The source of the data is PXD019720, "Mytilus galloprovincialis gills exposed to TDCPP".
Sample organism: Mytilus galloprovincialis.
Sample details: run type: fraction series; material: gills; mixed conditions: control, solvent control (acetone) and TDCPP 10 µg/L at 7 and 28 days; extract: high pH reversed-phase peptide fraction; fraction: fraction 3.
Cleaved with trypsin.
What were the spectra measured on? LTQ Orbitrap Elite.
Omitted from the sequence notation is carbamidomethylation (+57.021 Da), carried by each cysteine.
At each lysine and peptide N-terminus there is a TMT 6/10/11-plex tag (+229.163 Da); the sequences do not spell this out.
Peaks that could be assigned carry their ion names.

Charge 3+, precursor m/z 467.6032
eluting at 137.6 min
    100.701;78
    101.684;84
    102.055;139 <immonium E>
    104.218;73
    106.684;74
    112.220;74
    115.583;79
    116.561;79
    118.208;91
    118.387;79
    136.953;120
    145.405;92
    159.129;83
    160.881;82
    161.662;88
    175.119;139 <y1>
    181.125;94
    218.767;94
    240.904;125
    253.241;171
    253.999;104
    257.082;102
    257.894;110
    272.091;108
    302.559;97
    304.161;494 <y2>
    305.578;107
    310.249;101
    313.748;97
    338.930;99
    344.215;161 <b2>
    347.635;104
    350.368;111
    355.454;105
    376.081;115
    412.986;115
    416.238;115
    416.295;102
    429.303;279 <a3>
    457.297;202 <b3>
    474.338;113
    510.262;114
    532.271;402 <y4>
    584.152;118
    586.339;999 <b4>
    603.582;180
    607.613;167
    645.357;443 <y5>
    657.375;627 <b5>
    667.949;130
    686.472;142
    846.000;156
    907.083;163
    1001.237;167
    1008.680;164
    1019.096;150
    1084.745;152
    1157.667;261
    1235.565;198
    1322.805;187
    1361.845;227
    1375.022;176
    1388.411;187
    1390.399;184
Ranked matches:
1) GGLEAVLIDER (confidence 0.99)
Chemical formula: C58[13C]4H106N15[15N]O20
Matched intensity: 37%
Backbone bonds with an ion: 8 of 10
Precursor neutral mass: 1399.788 Da
Order taken from the database: G1-G2, I8-D9